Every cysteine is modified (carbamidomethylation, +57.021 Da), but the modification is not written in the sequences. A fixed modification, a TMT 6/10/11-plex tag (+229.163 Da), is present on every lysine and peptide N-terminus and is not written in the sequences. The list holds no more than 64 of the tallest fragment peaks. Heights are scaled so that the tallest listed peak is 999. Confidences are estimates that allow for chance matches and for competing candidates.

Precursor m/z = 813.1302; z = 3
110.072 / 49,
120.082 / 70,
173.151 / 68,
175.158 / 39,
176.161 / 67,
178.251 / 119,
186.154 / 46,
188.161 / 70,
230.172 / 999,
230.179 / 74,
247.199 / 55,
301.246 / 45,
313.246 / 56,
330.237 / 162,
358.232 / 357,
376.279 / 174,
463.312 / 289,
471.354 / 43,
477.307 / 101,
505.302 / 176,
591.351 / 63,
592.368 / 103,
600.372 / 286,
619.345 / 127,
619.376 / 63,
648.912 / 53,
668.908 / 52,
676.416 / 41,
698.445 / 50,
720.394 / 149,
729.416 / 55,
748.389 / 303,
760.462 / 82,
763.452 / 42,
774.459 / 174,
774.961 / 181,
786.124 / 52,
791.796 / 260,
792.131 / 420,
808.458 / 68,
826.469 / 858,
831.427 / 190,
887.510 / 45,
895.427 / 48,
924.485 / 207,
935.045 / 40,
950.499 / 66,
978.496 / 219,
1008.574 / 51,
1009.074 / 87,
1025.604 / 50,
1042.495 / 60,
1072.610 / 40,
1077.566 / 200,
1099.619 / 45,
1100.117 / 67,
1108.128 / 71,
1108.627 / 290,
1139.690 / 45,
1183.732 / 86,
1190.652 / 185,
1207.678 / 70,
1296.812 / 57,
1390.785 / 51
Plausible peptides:
1. QFNEM(ox)FVLKPEHSK: 99%
Modified residues: oxidation on M5 | Formula: C103[13C]12H180N23[15N]3O29S | Explained intensity: 71% | Bonds covered: 13 of 13 | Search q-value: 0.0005 | Organism: Desulfitobacterium hafniense | Neutral mass: 2436.369 Da | Order taken from the database: none
Fragment assignments:
110.072 / 49 <immonium H>,
120.082 / 70 <immonium F>,
173.151 / 68 <n/a>,
175.158 / 39 <n/a>,
176.161 / 67 <n/a>,
178.251 / 119 <n/a>,
186.154 / 46 <n/a>,
188.161 / 70 <n/a>,
230.172 / 999 <whole tag>,
230.179 / 74 <n/a>,
247.199 / 55 <n/a>,
301.246 / 45 <n/a>,
313.246 / 56 <n/a>,
330.237 / 162 <a1>,
358.232 / 357 <b1>,
376.279 / 174 <y1>,
463.312 / 289 <y2>,
471.354 / 43 <LK internal>,
477.307 / 101 <a2>,
505.302 / 176 <b2>,
591.351 / 63 <a3>,
592.368 / 103 <y6++>,
600.372 / 286 <y3>,
619.345 / 127 <b3>,
619.376 / 63 <n/a>,
648.912 / 53 <y7++>,
668.908 / 52 <n/a>,
676.416 / 41 <n/a>,
698.445 / 50 <y8++>,
720.394 / 149 <a4>,
729.416 / 55 <y4>,
748.389 / 303 <b4>,
760.462 / 82 <n/a>,
763.452 / 42 <n/a>,
774.459 / 174 <n/a>,
774.961 / 181 <n/a>,
786.124 / 52 <n/a>,
791.796 / 260 <precursor-CH4SO+++>,
792.131 / 420 <precursor-CH4SO+++ M+1>,
808.458 / 68 <y5-H2O>,
826.469 / 858 <y5>,
831.427 / 190 <b5-CH4SO>,
887.510 / 45 <n/a>,
895.427 / 48 <b5>,
924.485 / 207 <n/a>,
935.045 / 40 <n/a>,
950.499 / 66 <n/a>,
978.496 / 219 <b6-CH4SO>,
1008.574 / 51 <n/a>,
1009.074 / 87 <n/a>,
1025.604 / 50 <n/a>,
1042.495 / 60 <b6>,
1072.610 / 40 <n/a>,
1077.566 / 200 <b7-CH4SO>,
1099.619 / 45 <n/a>,
1100.117 / 67 <n/a>,
1108.128 / 71 <n/a>,
1108.627 / 290 <n/a>,
1139.690 / 45 <n/a>,
1183.732 / 86 <y6>,
1190.652 / 185 <b8-CH4SO>,
1207.678 / 70 <n/a>,
1296.812 / 57 <y7>,
1390.785 / 51 <n/a>

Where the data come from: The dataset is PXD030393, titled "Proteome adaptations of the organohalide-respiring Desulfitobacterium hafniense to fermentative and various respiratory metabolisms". The sample was prepared from Desulfitobacterium hafniense DCB-2. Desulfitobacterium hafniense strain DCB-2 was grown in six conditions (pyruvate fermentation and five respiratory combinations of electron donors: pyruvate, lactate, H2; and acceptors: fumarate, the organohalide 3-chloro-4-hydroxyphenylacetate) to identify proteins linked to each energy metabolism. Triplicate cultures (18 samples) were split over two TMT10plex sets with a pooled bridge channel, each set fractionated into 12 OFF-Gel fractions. Experimental condition: strain: DCB-2; material: cells; extract: OFF-Gel peptide fraction; fraction: 09. The proteins had been digested by trypsin. Instrument and fragmentation method: Orbitrap Fusion Lumos, HCD.